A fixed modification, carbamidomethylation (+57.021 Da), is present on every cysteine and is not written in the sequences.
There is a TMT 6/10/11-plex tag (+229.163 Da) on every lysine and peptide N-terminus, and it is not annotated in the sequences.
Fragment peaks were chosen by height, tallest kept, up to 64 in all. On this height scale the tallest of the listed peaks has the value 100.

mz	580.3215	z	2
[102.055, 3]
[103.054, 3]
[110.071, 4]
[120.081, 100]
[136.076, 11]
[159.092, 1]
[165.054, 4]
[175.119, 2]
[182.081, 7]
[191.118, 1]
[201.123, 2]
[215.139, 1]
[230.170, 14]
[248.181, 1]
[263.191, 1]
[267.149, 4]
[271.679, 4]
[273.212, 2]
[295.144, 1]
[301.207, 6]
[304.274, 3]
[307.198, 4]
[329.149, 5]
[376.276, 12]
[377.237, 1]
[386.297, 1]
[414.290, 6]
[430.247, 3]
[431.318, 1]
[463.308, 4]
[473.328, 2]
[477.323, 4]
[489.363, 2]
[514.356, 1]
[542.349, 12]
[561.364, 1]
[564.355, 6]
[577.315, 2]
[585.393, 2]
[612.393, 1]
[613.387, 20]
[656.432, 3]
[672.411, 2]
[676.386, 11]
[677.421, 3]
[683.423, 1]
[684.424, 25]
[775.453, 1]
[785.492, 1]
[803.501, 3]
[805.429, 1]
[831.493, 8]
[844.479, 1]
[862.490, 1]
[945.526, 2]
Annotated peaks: 182.081 (y1 +Y) | 329.149 (y2 +F) | 301.207 (b1 +A) | 414.290 (b2 +I) | 542.349 (b3 +Q) | 613.387 (b4 +A) | 684.424 (b5 +A) | 831.493 (b6 +F) | 273.212 (a1) | 386.297 (a2) | 514.356 (a3) | 585.393 (a4) | 656.432 (a5) | 803.501 (a6) | 267.149 (internal-FF-CO) | 295.144 (internal-FF) | 120.081 (immonium F) | 136.076 (immonium Y) | 230.170 (whole tag)
Suggested sequence: AIQAAFFY
Assignment confidence: 0.99
Other candidates: none close
Modifications: only the fixed ones | Formula: C55[13C]4H83N10[15N]O13 | Mass error: +0.7 ppm | Backbone bonds with an ion: 7 of 7 | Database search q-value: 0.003 | Precursor neutral mass: 1158.628 Da | Cleavage: one end was not made by the enzyme

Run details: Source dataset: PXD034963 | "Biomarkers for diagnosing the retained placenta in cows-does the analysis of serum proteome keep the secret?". organism=Bos taurus. Sample details: material: serum; time: 12-24 h after calving; mixed groups: retained placenta and physiologic puerperium samples plus pooled internal standard. Proteins were proteolysed with trypsin. MS/MS acquired on Q Exactive.